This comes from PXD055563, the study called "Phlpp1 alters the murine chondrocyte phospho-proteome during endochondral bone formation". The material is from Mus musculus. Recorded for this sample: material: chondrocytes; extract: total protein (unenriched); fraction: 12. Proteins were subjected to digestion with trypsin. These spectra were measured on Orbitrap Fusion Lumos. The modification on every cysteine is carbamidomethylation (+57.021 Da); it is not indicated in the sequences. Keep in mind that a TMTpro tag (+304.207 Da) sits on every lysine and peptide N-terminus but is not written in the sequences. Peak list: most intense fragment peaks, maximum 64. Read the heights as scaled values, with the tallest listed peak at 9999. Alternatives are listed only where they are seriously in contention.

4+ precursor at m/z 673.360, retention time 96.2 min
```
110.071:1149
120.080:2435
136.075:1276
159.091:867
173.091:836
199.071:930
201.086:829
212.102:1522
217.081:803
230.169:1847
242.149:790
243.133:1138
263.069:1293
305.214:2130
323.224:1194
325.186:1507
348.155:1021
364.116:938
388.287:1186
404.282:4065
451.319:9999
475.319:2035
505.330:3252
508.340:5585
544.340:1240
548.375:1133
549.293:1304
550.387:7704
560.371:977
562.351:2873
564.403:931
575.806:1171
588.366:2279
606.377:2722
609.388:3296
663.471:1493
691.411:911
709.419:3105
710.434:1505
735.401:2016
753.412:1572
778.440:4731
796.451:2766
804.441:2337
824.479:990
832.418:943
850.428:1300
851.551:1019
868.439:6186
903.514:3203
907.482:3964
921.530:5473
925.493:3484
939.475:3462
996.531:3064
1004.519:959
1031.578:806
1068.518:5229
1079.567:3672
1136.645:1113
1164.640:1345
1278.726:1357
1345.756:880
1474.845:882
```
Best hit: VTTM(+15.99)DAELEFAIQPNTTGK, confident
Elemental formula: C105[13C]14H194N24[15N]4O39S; Calculated mass: 2689.4130 Da; Backbone bonds with an ion: 13 of 18; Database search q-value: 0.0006; Residues whose order the peaks leave open: L8-Q13
Marked peaks: y1 = 451.319, b5 = 868.439, y2 = 508.340, y6 = 921.530, b7 = 1068.518, b1 = 404.282, b6 = 939.475, y3 = 609.388, b2 = 505.330, y6-H2O = 903.514, b3 = 606.377, imm. F = 120.080, b5-CH4SO = 804.441, b3-H2O = 588.366, whole tag = 305.214, b4-H2O = 735.401, b4 = 753.412, PN internal = 212.102, y4 = 710.434, b5-H2O = 850.428, M(+15.99)D internal = 263.069, EL internal = 243.133, EFA internal = 348.155, y5 = 824.479, b7-CH4SO = 1004.519, TM(+15.99)D internal = 364.116, AE-CO internal = 173.091, AE internal = 201.086, y7-H2O = 1031.578, IQ internal = 242.149
Apparently also in the isolation window: GLSFSEATASTLVK (3+, m/z 673.73): b2 = 475.319, y2 = 550.387, b3 = 562.351, y3 = 663.471, b4 = 709.419, b5 = 796.451, y5 = 851.551, b6 = 925.493, b7 = 996.531